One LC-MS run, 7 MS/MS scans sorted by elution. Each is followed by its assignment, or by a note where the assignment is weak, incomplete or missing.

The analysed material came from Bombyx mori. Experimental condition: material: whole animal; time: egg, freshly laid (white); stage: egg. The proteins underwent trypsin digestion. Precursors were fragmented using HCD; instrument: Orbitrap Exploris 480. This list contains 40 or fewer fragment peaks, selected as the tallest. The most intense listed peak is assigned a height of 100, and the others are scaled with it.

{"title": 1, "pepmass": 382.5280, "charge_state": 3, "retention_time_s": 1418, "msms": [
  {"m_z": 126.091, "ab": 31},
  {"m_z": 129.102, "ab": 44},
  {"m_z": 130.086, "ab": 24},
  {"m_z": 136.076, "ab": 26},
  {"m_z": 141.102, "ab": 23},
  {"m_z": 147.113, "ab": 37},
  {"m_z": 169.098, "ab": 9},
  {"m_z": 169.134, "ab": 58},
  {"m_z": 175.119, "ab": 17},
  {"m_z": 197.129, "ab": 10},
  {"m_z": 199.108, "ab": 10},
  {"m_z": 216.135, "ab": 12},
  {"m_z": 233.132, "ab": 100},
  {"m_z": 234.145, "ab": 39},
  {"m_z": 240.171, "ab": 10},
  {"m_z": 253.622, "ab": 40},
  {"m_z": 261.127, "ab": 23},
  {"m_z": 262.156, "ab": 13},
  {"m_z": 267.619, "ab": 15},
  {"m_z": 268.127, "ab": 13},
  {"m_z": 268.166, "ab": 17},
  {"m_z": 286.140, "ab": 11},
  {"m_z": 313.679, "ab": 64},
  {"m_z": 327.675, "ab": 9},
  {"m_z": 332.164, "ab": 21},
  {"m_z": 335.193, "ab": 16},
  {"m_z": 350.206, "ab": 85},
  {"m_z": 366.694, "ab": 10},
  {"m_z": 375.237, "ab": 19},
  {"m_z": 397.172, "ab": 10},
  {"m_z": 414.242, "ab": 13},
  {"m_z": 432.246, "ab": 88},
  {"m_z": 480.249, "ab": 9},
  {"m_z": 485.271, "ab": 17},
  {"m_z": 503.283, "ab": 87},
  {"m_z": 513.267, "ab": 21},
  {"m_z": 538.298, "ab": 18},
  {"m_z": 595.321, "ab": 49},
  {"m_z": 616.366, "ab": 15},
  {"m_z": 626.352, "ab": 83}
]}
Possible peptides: unassigned

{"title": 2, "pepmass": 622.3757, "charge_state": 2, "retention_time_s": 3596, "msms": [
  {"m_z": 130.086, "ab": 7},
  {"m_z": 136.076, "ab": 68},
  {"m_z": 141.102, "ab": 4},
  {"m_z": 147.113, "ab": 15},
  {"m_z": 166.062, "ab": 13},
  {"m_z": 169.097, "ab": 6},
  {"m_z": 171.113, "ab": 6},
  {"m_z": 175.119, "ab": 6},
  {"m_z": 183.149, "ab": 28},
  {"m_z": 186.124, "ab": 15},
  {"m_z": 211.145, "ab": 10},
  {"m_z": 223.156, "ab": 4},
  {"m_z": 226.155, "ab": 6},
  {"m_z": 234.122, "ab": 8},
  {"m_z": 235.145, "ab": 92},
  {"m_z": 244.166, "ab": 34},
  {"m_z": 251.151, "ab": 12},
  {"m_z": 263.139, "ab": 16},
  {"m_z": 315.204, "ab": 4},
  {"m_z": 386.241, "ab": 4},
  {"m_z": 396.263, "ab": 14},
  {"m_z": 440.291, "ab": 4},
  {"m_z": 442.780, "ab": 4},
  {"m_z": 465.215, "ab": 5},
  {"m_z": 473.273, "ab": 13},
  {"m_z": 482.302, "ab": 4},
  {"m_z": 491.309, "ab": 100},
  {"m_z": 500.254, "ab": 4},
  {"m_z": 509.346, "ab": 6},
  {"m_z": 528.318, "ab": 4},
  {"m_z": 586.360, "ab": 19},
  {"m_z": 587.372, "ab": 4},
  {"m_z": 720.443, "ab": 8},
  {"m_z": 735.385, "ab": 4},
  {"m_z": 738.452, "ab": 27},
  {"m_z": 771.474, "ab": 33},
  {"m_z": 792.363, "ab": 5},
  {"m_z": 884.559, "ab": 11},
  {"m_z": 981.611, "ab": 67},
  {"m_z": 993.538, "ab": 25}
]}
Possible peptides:
1. YVPIK[Carbamidomethyl]IGTAPK: 75%
Annotated peaks: 147.113 [y(1) +K] | 244.166 [y(2) +P] | 315.204 [y(3) +A] | 586.360 [y(6) +IGT] | 884.559 [y(8) +IK[Carbamidomethyl]] | 442.780 [y(8)²⁺] | 981.611 [y(9) +P] | 491.309 [y(9)²⁺] | 263.139 [b(2) +YV] | 473.273 [b(4) +PI] | 771.474 [b(6) +K[Carbamidomethyl]I] | 386.241 [b(6)²⁺] | 130.086 [y(1)-NH3] | 226.155 [y(2)-H2O] | 482.302 [y(9)-H2O²⁺] | 235.145 [a(2)] | 141.102 [int. AP-CO] | 169.097 [int. AP] | 171.113 [int. IG] | 183.149 [int. PI-CO] | 211.145 [int. PI] | 396.263 [int. PIK[Carbamidomethyl]] | 509.346 [int. PIK[Carbamidomethyl]I] | 136.076 [imm. Y]

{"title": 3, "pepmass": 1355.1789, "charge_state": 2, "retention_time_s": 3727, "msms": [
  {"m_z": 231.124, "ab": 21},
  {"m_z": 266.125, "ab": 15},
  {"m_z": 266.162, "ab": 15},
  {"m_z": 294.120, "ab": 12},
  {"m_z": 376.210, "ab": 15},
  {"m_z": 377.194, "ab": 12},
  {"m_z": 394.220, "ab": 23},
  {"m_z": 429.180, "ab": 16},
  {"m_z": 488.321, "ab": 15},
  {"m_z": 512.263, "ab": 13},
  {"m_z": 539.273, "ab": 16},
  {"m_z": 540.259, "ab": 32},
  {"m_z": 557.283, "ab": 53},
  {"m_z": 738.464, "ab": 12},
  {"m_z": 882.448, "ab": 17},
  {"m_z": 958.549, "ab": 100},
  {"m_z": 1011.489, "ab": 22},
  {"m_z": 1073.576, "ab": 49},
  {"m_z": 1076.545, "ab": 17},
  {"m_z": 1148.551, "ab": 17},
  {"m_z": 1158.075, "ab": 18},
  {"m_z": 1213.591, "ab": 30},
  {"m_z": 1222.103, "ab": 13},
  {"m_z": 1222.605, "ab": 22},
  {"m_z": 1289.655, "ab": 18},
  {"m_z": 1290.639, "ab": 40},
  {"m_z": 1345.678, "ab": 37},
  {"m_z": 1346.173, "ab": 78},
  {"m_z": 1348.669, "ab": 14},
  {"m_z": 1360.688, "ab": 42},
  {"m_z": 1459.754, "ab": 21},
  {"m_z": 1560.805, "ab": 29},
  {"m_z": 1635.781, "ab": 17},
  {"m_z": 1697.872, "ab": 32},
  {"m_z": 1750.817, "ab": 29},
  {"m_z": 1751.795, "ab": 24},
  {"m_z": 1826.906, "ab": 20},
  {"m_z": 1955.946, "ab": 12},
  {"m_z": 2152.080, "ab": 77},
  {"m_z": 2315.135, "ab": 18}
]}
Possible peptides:
1. KHQYPVEEHTVATDDGYHLTVLR with an M+1 precursor: 99%
Explained intensity: 92%
Cleavages seen: 15 of 22
Order taken from the database: P5-V6, T13-D14, G16-Y17, H18-L19, T20-R23
Annotated peaks: 488.321 [y(4)] | 738.464 [y(6) +HL] | 958.549 [y(8) +GY] | 1073.576 [y(9) +D] | 1289.655 [y(11) +TD] | 1360.688 [y(12) +A] | 1459.754 [y(13) +V] | 1560.805 [y(14) +T] | 1697.872 [y(15) +H] | 1826.906 [y(16) +E] | 1955.946 [y(17) +E] | 2152.080 [y(19) +PV] | 1076.545 [y(19)²⁺] | 2315.135 [y(20) +Y] | 1158.075 [y(20)²⁺] | 1222.103 [y(21)²⁺ +Q] | 1290.639 [y(22)²⁺ +H] | 266.162 [b(2) +KH] | 394.220 [b(3) +Q] | 557.283 [b(4) +Y] | 882.448 [b(7) +PVE] | 1011.489 [b(8) +E] | 1148.551 [b(9) +H] | 1348.669 [b(11) +TV] | 1635.781 [b(14) +ATD] | 1750.817 [b(15) +D] | 1213.591 [y(21)-NH3²⁺] | 376.210 [b(3)-H2O] | 377.194 [b(3)-NH3] | 539.273 [b(4)-H2O] | 540.259 [b(4)-NH3] | 1345.678 [prec-H2O²⁺] | 1346.173 [prec-NH3²⁺] | 266.125 [int. HQ] | 1222.605 [y(21)²⁺+i]

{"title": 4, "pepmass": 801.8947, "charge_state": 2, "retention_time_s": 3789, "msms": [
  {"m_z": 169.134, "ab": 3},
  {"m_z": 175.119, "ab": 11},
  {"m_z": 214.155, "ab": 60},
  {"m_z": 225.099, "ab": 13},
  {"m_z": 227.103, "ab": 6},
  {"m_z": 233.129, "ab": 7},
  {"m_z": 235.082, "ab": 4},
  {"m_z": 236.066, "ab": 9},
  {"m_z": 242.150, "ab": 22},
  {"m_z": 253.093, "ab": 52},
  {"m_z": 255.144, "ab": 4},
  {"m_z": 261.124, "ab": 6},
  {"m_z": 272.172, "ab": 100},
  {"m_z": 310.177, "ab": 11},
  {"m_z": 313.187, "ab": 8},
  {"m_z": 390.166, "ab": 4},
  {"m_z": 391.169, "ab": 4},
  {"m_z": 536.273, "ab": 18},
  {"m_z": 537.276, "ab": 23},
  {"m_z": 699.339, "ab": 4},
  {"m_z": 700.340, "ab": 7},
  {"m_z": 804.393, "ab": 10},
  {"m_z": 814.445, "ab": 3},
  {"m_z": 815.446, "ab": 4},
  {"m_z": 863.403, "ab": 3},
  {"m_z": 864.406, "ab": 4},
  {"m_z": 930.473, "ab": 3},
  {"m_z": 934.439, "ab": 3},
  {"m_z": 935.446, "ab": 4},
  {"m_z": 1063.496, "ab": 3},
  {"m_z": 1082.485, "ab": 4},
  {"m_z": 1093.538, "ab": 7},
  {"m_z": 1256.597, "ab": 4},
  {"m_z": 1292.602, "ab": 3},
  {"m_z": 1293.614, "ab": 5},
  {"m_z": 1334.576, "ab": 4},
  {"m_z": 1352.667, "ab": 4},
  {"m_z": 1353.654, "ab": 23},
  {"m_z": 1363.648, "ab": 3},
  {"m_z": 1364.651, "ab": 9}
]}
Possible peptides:
1. [Carbamidomethyl]-ALATQQAYYPEYK: 40%
Annotated peaks: 310.177 [y(2) +YK] | 536.273 [y(4) +PE] | 699.339 [y(5) +Y] | 242.150 [b(2) +[Carbamidomethyl]-AL] | 313.187 [b(3) +A] | 1293.614 [b(11)] | 214.155 [a(2)] | 390.166 [int. YPE]

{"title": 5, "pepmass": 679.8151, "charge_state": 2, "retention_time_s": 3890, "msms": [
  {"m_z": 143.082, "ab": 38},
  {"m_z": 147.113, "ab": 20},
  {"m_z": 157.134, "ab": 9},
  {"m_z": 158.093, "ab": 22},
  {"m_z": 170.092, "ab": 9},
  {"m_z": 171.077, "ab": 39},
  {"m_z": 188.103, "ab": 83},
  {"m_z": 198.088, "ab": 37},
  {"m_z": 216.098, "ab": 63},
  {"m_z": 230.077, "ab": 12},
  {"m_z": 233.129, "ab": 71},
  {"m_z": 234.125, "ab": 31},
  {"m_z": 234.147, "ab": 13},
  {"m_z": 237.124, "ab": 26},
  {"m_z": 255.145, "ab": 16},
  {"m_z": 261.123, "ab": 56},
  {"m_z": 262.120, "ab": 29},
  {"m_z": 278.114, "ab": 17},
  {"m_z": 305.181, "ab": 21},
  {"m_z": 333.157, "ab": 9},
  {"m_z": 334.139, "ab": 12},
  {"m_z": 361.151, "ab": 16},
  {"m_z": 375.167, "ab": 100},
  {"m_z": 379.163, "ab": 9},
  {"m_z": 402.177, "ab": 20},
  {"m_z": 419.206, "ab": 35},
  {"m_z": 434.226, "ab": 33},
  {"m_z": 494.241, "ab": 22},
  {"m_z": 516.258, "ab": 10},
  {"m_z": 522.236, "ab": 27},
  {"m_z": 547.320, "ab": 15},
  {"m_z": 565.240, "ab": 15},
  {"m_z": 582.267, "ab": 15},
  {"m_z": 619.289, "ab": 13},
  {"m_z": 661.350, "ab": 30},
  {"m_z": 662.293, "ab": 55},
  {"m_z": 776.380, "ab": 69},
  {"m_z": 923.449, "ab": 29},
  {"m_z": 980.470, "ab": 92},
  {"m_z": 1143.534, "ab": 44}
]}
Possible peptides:
1. NTYGFN[Deamidated]NIEASK: 90%
2. NTYGFNN[Deamidated]IEASK: 5%
The doubt is over which residue is modified.
Explained intensity: 46%
Cleavages seen: 9 of 11
Order taken from the database: N1-T2, N7-I8
Annotated peaks for the first candidate: 147.113 [y(1) +K] | 234.147 [y(2) +S] | 305.181 [y(3) +A] | 434.226 [y(4) +E] | 661.350 [y(6) +NI] | 776.380 [y(7) +N[Deamidated]] | 923.449 [y(8) +F] | 980.470 [y(9) +G] | 1143.534 [y(10) +Y] | 216.098 [b(2) +NT] | 379.163 [b(3) +Y] | 198.088 [b(2)-H2O] | 361.151 [b(3)-H2O] | 565.240 [b(5)-H2O] | 188.103 [a(2)] | 230.077 [int. N[Deamidated]N]

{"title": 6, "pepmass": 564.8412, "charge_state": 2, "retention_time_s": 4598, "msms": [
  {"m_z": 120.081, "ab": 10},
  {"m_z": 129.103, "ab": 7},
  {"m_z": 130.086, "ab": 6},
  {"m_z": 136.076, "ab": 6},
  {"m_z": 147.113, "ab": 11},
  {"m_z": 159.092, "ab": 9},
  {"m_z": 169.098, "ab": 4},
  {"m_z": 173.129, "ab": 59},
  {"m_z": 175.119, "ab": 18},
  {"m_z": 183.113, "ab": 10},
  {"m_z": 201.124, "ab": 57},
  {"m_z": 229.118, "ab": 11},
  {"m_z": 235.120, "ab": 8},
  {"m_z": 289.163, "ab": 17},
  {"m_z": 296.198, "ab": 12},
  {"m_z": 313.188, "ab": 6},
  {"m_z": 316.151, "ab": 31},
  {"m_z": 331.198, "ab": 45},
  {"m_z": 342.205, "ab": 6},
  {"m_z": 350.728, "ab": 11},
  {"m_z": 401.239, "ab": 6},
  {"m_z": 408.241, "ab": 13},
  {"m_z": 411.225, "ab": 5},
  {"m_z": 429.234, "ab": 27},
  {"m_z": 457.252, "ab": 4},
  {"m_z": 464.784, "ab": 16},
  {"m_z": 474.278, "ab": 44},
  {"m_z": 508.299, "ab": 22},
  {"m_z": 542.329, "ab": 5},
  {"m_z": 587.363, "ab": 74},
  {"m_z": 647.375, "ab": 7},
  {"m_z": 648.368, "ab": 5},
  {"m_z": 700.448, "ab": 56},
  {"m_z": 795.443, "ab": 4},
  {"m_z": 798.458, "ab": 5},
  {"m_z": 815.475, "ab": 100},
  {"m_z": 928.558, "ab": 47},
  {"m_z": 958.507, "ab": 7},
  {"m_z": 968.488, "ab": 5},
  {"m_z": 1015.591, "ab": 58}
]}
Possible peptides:
1. ISLDILK[Carbamidomethyl]NR: 90%
Explained intensity: 83%
Cleavages seen: 8 of 8
Order taken from the database: none
Annotated peaks: 175.119 [y(1) +R] | 289.163 [y(2) +N] | 474.278 [y(3) +K[Carbamidomethyl]] | 587.363 [y(4) +L] | 700.448 [y(5) +I] | 350.728 [y(5)²⁺] | 815.475 [y(6) +D] | 408.241 [y(6)²⁺] | 928.558 [y(7) +L] | 464.784 [y(7)²⁺] | 1015.591 [y(8) +S] | 508.299 [y(8)²⁺] | 201.124 [b(2) +IS] | 429.234 [b(4) +LD] | 457.252 [y(3)-NH3] | 183.113 [b(2)-H2O] | 296.198 [b(3)-H2O] | 411.225 [b(4)-H2O] | 173.129 [a(2)] | 401.239 [a(4)] | 229.118 [int. LD] | 316.151 [int. SLD] | 342.205 [int. LDI]

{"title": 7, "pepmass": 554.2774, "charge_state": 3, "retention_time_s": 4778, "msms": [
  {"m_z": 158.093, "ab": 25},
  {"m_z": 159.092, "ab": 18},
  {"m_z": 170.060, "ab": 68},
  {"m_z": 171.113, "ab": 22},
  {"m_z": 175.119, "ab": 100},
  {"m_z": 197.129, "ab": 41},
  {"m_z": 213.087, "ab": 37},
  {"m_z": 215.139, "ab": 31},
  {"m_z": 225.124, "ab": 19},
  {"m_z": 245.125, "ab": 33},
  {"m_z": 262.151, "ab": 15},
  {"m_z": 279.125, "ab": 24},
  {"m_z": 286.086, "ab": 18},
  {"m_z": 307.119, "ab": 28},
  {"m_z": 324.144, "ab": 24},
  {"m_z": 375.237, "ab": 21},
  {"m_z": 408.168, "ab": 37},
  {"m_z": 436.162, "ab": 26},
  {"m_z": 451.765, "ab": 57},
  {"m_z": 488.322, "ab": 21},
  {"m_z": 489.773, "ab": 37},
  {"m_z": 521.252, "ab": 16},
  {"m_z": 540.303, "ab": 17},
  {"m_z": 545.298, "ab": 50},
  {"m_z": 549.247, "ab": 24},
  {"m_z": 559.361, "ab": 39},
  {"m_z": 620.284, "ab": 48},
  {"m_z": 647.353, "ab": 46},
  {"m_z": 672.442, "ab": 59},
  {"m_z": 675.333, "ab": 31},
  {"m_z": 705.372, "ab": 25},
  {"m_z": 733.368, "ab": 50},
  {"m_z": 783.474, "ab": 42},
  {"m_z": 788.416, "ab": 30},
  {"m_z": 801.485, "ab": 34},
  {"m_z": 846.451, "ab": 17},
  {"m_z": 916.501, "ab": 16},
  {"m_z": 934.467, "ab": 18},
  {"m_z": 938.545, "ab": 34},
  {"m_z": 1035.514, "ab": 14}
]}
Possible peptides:
1. ELDDAAEKIEELER with an M+1 precursor: 75%
Annotated peaks: 175.119 [y(1) +R] | 675.333 [y(5)] | 788.416 [y(6) +I] | 916.501 [y(7) +K] | 158.093 [y(1)-NH3] | 225.124 [b(2)-H2O] | 549.247 [b(10)-NH3²⁺] | 215.139 [a(2)]